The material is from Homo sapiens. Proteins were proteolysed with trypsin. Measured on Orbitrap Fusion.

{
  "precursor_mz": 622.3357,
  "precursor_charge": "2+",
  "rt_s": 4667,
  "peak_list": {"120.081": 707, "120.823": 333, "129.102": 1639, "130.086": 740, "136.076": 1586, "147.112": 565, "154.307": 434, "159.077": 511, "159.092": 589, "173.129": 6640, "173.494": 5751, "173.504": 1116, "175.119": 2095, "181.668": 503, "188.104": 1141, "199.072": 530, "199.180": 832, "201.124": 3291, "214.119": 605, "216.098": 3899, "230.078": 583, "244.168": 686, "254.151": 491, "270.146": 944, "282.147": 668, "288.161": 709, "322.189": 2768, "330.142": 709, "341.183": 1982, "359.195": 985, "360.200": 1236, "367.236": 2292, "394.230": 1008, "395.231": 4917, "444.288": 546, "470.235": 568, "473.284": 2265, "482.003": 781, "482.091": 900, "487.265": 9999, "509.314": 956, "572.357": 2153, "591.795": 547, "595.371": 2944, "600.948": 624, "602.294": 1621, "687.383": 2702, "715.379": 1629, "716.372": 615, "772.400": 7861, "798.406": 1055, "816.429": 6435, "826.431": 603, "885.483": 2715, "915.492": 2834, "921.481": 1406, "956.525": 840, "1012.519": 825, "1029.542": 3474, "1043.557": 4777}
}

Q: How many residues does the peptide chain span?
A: Peptide length = 13 residues.

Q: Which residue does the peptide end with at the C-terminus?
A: R, that is, arginine.

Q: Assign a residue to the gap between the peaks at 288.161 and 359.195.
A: The match is alanine (A): gap 71.034, residue mass 71.037.

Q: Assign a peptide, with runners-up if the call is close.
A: TVSALGLDPSGAR, probability 99%

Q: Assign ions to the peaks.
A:
m/z 175.119: y1 +R
m/z 487.265: y5
m/z 602.294: y6 +D
m/z 715.379: y7 +L
m/z 772.400: y8 +G
m/z 885.483: y9 +L
m/z 956.525: y10 +A
m/z 1043.557: y11 +S
m/z 201.124: b2 +TV
m/z 288.161: b3 +S
m/z 359.195: b4 +A
m/z 470.235: y5-NH3
m/z 270.146: b3-H2O
m/z 341.183: b4-H2O
m/z 173.129: a2
m/z 159.077: internal SA
Further peaks fit a co-eluting peptide: NTNVEDVLNAR, charge 2, m/z 622.82; its peaks: b2 216.098, b3 330.142, y3 360.200, y4 473.284, y5 572.357, y6 687.383, y7 816.429, y8 915.492, y9 1029.542